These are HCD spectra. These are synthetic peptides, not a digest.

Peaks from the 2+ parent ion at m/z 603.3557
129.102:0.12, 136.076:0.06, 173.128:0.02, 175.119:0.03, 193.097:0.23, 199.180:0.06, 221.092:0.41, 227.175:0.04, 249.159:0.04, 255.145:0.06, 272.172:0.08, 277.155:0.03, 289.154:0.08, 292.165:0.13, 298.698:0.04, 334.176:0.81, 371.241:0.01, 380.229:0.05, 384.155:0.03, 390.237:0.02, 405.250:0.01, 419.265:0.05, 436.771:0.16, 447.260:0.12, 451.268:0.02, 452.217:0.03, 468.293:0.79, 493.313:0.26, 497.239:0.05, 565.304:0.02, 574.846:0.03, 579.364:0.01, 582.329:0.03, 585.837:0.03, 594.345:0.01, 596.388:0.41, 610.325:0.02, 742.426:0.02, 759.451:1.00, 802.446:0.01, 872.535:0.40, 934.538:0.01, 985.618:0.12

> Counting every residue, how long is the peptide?
Its length is 10 residues.

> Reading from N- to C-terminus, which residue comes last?
Arginine, symbol R.

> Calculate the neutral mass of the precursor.
Multiplying (m/z − 1.00728) by 2 gives a neutral mass of 1204.697 Da.

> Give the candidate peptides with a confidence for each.
#1 GYLIYKPVPR [99%]

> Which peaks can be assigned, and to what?
y1 +R at 175.12, y2 +P at 272.17, y3 +V at 371.24, y4 +P at 468.29, y5 +K at 596.39, y5++ at 298.70, y6 +Y at 759.45, y6++ at 380.23, y7 +I at 872.54, y7++ at 436.77, y8 +L at 985.62, y8++ at 493.31, y9++ +Y at 574.85, b2 +GY at 221.09, b3 +L at 334.18, b4 +I at 447.26, b5 +Y at 610.33, b8 +KPV at 934.54, y2-NH3 at 255.15, y4-NH3 at 451.27, y5-NH3 at 579.36, y6-NH3 at 742.43, a2 at 193.10, a4 at 419.27, a5 at 582.33, p-H2O++ at 594.35, internal-LI-CO at 199.18, internal-LI at 227.18, internal-YL-CO at 249.16, internal-YL at 277.16, internal-YK at 292.17, internal-YLI at 390.24, internal-IYK at 405.25, immonium Y at 136.08

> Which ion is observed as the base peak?
Assignment for m/z 759.451: y6, i.e. the last 6 residues (YKPVPR), charge 1+.

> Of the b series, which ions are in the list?
b2, b3, b4, b5 and b8.